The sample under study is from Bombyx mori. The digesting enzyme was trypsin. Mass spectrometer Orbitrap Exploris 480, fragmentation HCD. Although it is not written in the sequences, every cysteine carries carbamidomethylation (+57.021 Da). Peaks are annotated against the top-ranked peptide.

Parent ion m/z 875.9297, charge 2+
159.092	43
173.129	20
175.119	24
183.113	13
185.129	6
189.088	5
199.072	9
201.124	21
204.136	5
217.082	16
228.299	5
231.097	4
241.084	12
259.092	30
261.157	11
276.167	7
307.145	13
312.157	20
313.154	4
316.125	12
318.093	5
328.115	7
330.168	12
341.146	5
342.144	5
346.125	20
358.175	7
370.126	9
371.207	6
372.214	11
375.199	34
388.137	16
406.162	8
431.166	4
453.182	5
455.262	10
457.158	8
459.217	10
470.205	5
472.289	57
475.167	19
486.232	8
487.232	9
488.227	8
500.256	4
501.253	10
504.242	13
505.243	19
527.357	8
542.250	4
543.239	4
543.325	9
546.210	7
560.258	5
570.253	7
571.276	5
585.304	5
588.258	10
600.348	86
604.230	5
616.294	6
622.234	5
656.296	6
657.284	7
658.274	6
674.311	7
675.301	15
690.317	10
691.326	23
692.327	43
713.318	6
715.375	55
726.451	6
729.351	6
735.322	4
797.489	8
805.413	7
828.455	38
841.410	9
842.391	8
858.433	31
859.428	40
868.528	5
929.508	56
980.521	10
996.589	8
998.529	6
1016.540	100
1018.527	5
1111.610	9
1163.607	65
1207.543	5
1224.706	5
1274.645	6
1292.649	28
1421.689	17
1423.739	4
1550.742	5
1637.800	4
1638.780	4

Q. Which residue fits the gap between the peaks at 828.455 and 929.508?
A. Gap 101.053: threonine (T), residue mass 101.048.

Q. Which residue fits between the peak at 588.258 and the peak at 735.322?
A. For a gap of 147.064, the match is phenylalanine (F), with residue mass 147.068.

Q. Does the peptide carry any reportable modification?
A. Nope.

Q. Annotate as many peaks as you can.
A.
m/z 173.129: a2
m/z 175.119: y1
m/z 183.113: b2-H2O
m/z 189.088: int(ST)
m/z 199.072: int(SE-H2O)
m/z 201.124: b2
m/z 217.082: int(SE)
m/z 231.097: int(EE-CO)
m/z 241.084: int(EE-H2O)
m/z 259.092: int(EE)
m/z 276.167: y2
m/z 312.157: b3-H2O
m/z 328.115: int(SEE-H2O)
m/z 330.168: b3
m/z 341.146: int(DGAP)
m/z 346.125: int(SEE)
m/z 370.126: int(EEE-H2O)
m/z 388.137: int(EEE)
m/z 406.162: int(EEF)
m/z 455.262: y4-NH3
m/z 472.289: y4
m/z 475.167: int(SEEE)
m/z 500.256: y10-NH3 2+
m/z 543.325: y5
m/z 560.258: a5
m/z 588.258: b5
m/z 600.348: y6
m/z 715.375: y7
m/z 735.322: b6
m/z 828.455: y8
m/z 929.508: y9
m/z 998.529: y10-H2O
m/z 1016.540: y10
m/z 1163.607: y11
m/z 1274.645: y12-H2O
m/z 1292.649: y12
m/z 1421.689: y13
m/z 1550.742: y14

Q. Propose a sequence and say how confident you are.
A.
1. LSEEEFSTLDGAPVTR 0.99

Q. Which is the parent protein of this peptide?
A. Laminin subunit alpha (A0A8R2LYW9), residues 1700 to 1715.

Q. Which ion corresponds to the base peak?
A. Assignment for m/z 1016.540: y10, i.e. the last 10 residues (STLDGAPVTR), charge 1+.